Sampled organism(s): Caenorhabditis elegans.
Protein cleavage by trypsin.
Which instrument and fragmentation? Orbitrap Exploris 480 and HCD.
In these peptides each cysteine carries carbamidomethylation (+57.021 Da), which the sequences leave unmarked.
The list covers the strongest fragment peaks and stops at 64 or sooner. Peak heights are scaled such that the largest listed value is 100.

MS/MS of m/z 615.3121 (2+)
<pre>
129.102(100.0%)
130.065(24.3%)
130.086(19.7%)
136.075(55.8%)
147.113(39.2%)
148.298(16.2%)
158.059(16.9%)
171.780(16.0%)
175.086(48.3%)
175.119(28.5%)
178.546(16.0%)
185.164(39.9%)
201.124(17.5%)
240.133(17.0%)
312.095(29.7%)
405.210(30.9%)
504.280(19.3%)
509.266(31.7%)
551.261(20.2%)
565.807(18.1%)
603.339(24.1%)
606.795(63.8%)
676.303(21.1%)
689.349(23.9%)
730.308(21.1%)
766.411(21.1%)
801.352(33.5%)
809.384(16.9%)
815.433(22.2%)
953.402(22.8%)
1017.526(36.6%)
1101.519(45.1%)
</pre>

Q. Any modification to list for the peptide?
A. No, there is none to report.

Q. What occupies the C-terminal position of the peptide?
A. K (lysine).

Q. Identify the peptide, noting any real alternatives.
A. KGDYYVVNGSK
Certainty: 99%
Lower-ranked matches: n/a

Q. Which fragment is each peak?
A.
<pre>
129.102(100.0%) y1-H2O+
130.065(24.3%) n/a
130.086(19.7%) y1-NH3+
136.075(55.8%) imm(Y)
147.113(39.2%) y1+
148.298(16.2%) n/a
158.059(16.9%) n/a
171.780(16.0%) n/a
175.086(48.3%) n/a
175.119(28.5%) n/a
178.546(16.0%) n/a
185.164(39.9%) n/a
201.124(17.5%) n/a
240.133(17.0%) n/a
312.095(29.7%) n/a
405.210(30.9%) y4+
504.280(19.3%) y5+
509.266(31.7%) n/a
551.261(20.2%) y10++
565.807(18.1%) n/a
603.339(24.1%) y6+
606.795(63.8%) prec-NH3++
676.303(21.1%) n/a
689.349(23.9%) n/a
730.308(21.1%) n/a
766.411(21.1%) y7+
801.352(33.5%) n/a
809.384(16.9%) n/a
815.433(22.2%) n/a
953.402(22.8%) n/a
1017.526(36.6%) n/a
1101.519(45.1%) y10+
</pre>